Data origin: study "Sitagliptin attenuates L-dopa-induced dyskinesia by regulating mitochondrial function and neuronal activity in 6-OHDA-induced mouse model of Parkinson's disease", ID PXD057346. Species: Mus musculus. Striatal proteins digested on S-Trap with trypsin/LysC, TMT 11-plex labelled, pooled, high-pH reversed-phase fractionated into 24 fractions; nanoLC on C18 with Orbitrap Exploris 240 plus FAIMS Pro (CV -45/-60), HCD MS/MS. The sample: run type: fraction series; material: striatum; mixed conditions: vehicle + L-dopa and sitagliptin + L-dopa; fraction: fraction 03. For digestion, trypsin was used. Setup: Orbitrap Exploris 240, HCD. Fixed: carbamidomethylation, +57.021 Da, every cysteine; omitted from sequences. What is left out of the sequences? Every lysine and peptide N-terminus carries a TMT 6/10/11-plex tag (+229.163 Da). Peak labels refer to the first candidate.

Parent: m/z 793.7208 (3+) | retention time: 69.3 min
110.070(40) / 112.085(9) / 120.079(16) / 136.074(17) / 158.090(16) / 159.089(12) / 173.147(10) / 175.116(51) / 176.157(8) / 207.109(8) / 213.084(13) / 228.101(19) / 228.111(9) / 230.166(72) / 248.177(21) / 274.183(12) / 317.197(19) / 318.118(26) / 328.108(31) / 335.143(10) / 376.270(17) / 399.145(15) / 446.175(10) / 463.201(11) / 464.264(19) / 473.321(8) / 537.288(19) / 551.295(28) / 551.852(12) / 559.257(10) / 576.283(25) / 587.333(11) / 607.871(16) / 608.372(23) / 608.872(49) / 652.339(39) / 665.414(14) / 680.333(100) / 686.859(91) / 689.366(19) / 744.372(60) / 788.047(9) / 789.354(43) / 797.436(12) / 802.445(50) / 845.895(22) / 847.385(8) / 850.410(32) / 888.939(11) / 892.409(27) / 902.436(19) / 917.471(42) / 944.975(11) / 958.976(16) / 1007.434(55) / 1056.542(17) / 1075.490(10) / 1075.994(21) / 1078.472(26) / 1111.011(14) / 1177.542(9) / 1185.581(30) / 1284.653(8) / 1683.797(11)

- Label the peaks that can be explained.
  175.116 y1 +R, 335.143 y2 +C, 463.201 y3 +Q, 576.283 y4 +L, 689.366 y5 +I, 802.445 y6 +I, 917.471 y7 +D, 537.288 y8²⁺ +R, 686.859 y11²⁺ +AVE, 744.372 y12²⁺ +D, 850.410 y14²⁺ +PD, 317.197 b1 +S, 464.264 b2 +F, 551.295 b3 +S, 680.333 b4 +E, 892.409 b6 +PD, 1007.434 b7 +D, 1078.472 b8 +A, 1177.542 b9 +V, 789.354 b12²⁺ +ERD, 845.895 b13²⁺ +I, 902.436 b14²⁺ +I, 958.976 b15²⁺ +L, 158.090 y1-NH3, 318.118 y2-NH3, 446.175 y3-NH3, 559.257 y4-NH3, 1056.542 y8-NH3, 1185.581 y9-NH3, 1284.653 y10-NH3, 652.339 a4, 788.047 prec-NH3³⁺, 213.084 internal PD, 328.108 internal PDD, 399.145 internal PDDA, 112.085 imm(R-NH3), 120.079 imm(F), 230.166 tag ion

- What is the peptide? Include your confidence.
  SFSEPDDAVERDIILQCR - 99%

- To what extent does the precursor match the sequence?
  The deviation from the calculated m/z of 793.7319 is -14.0 ppm.

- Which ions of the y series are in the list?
  y1, y2, y3, y4, y5, y6, y7, y8, y11, y12 and y14.

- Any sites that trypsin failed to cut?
  1 missed, following R11.

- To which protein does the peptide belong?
  LIM domain only 7 (Lmo7, A0AAQ4VMW3), residues 486 to 503.